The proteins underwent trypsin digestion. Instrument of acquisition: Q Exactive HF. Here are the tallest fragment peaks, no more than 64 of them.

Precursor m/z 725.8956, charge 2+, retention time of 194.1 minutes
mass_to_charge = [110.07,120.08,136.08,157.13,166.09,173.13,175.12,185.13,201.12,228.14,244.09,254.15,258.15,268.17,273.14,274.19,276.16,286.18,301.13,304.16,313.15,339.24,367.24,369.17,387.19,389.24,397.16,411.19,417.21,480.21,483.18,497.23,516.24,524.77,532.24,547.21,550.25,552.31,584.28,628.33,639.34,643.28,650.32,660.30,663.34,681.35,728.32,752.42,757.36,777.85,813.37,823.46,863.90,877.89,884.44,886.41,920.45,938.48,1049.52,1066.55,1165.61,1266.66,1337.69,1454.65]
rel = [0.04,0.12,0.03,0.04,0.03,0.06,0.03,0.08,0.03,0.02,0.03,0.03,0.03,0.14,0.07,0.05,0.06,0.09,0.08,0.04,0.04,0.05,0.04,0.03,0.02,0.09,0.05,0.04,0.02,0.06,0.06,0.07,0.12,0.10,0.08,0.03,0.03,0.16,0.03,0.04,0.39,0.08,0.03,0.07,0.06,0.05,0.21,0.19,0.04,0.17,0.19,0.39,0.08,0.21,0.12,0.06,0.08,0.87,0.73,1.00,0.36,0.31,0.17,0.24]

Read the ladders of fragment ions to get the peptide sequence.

The neutral mass of the precursor (m/z 725.8956, 2+) is 1449.777 Da.

y ions in order from the C-terminus, measured from water plus a proton (19.018):
y2 276.16: +257.14 = a gap that could be E + K, or R + T
y3 389.24: +113.08 = L/I
y4 552.31: +163.07 = Y
y5 639.34: +87.03 = S
y6 752.42: +113.08 = L/I
y7 823.46: +71.04 = A
y8 938.48: +115.02 = D
y9 1066.55: +128.07 = Q
y10 1165.61: +99.06 = V
y11 1266.66: +101.05 = T
y12 1337.69: +71.03 = A
Mass difference, last y ion to MH+: 113.09 = L/I

b fragments, read from the N-terminus, starting with one proton (1.007):
b2 185.13: +184.12 = a gap that could be A + L/I
b3 286.18: +101.05 = T
b? 628.33: +342.15 = a gap (residues unknown)

Together the steps give LATVQDALSYL<gap 257.14>, with each open stretch written as its mass. Each L may be isoleucine.

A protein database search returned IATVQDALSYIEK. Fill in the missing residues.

- EK: calculated 257.138, observed 257.14
Calculated mass 1449.772 Da; observed 1449.777 Da.

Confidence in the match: near certain
Peak identities: 136.08 is imm. Y, 157.13 is a2, 173.13 is internal-TV-CO, 185.13 is b2, 201.12 is internal-TV, 228.14 is internal-VQ, 244.09 is internal-QD, 258.15 is y2-H2O, 268.17 is b3-H2O, 276.16 is y2, 286.18 is b3, 367.24 is b4-H2O, 387.19 is internal-DALS, 389.24 is y3, 524.77 is y9-H2O++, 552.31 is y4, 628.33 is b6, 639.34 is y5, 752.42 is y6, 823.46 is y7, 938.48 is y8, 1049.52 is y9-NH3, 1066.55 is y9, 1165.61 is y10, 1266.66 is y11, 1337.69 is y12